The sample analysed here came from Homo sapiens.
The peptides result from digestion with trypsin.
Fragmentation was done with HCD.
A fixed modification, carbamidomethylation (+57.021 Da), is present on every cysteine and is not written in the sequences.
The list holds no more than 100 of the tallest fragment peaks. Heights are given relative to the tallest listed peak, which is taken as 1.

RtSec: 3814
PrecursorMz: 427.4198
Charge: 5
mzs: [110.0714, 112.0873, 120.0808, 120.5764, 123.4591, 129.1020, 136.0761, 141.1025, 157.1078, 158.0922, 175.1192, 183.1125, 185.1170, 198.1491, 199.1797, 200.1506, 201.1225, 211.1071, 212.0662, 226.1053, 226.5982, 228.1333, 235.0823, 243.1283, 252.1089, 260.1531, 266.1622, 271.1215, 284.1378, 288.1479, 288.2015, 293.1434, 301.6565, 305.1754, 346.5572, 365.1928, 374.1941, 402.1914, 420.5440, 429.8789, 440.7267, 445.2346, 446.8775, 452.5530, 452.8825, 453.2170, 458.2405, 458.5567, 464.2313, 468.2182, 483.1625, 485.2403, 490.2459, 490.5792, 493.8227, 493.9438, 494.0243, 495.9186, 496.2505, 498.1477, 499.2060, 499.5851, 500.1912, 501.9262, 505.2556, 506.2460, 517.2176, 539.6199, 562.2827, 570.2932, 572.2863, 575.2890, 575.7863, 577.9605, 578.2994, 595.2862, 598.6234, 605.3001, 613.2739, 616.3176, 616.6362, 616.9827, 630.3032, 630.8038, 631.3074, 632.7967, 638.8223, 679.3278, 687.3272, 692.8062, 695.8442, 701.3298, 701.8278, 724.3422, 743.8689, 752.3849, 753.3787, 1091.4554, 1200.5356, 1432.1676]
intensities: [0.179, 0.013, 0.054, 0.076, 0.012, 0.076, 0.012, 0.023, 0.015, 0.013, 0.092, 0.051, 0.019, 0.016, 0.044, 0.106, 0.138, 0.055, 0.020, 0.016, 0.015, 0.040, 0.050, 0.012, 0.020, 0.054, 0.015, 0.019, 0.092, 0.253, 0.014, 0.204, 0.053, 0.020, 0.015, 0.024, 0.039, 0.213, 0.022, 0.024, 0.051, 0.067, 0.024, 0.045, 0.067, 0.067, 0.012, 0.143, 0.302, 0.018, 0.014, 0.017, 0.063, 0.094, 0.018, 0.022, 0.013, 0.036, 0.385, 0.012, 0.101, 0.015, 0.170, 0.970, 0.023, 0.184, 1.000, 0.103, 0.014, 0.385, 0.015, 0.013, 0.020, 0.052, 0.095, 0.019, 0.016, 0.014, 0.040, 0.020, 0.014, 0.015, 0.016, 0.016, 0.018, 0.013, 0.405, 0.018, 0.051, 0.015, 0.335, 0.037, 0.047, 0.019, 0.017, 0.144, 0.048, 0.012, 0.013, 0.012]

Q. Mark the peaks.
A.
ion	m/z
b4	517.2176
y11^3+	501.9262
y9^2+	638.8223
y8^2+	570.2932
y10^2+	695.8442
y10^3+	464.2313
b2	288.1479
b3	402.1914
y7^2+	506.2460
imm. H	110.0714
b4-17	500.1912
y11^2+	752.3849
y12^3+	539.6199
b4-18	499.2060
y13^3+ iso1	578.2994
y1	175.1192
imm. F	120.0808
a2	260.1531
y13^3+	577.9605
y6^2+	440.7267
y10-17^2+	687.3272
int LN	228.1333
b5-17	613.2739
a3	374.1941
int LNH	365.1928
int NH	252.1089
b2-17	271.1215
y5	724.3422
y11-17^2+	743.8689
b5	630.3032
y1-18	157.1078
int HK	266.1622
y2	288.2015
y1-17	158.0922
imm. R-17	112.0873

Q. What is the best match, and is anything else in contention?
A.
- RMNDILNHKMREFCIR 0.99

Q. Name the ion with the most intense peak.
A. m/z: 517.2176 | Ion: b4 | Description: the first 4 residues (RMND), charge 1+

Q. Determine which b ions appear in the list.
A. b2, b3, b4 and b5.